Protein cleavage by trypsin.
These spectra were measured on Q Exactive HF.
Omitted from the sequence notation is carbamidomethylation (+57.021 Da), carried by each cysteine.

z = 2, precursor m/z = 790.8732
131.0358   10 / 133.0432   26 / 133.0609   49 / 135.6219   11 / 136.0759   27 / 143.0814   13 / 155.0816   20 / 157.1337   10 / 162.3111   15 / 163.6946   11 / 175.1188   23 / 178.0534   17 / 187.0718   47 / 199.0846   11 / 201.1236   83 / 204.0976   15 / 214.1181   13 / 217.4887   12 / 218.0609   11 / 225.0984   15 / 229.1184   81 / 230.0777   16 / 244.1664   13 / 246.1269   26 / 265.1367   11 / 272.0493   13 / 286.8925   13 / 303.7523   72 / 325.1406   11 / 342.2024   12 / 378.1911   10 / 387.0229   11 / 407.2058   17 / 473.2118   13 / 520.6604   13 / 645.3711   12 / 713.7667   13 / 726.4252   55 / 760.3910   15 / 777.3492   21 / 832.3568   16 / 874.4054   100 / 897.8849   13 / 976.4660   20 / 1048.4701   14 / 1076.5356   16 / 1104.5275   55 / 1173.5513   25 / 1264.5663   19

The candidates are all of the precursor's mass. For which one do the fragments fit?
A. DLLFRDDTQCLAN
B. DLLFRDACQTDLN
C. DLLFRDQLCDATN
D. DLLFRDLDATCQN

A, i.e. DLLFRDDTQCLAN. Count of matched b and y ions: 9 for A, 5 for B, 5 for C and 5 for D.

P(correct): 99%
Annotated peaks:
  133.06 y1
  204.10 y2
  229.12 b2
  342.20 b3
  645.37 b5
  760.39 b6
  976.47 b8
  1104.53 b9
  1264.57 b10
  187.07 y2-17
  201.12 a2
  1076.54 a9
  133.04 C(cam) immonium